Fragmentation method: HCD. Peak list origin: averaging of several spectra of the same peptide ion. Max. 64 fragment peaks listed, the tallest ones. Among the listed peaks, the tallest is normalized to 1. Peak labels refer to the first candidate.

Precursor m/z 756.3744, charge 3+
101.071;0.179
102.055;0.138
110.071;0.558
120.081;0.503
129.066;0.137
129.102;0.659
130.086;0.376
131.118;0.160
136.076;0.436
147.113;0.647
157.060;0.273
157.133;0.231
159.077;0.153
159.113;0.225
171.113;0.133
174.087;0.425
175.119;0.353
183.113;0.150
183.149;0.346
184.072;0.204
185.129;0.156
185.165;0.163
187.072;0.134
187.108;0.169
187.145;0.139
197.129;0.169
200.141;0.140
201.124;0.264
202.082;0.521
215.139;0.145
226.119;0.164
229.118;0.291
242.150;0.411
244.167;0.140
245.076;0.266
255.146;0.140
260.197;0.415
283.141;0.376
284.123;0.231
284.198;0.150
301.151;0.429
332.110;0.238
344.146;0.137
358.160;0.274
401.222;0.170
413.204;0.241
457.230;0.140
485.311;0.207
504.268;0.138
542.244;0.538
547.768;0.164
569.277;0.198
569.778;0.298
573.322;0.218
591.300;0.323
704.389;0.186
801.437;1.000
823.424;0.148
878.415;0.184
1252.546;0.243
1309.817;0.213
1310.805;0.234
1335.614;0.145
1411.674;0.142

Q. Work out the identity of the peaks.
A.
  147.113 y1 +K
  260.197 y2 +I
  504.268 y4 +DE
  591.300 y5 +S
  704.389 y6 +L
  801.437 y7 +P
  401.222 y7^2
  202.082 b2 +NS
  301.151 b3 +V
  1252.546 b11
  129.102 y1-18
  130.086 y1-17
  184.072 b2-18
  283.141 b3-18
  284.123 b3-17
  174.087 a2
  332.110 internal SDE
  358.160 internal DEI
  413.204 internal PLSD
  542.244 internal PLSDE
  102.055 immonium E

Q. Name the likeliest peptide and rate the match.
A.
#1 NSVIDEVVVC(+57.02)DTIPLSDEIK with a sodium ion in place of a proton (+21.982 Da); the site is not settled: 0.99

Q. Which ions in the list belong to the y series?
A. y1, y2, y4, y5, y6 and y7.

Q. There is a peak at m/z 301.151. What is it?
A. Ion b3 is the peak at m/z 301.151: the first 3 residues (NSV), charge 1+.

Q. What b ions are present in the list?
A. b2, b3 and b11.

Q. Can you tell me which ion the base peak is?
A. At m/z 801.437: y7, corresponding to the last 7 residues (PLSDEIK), charge 1+.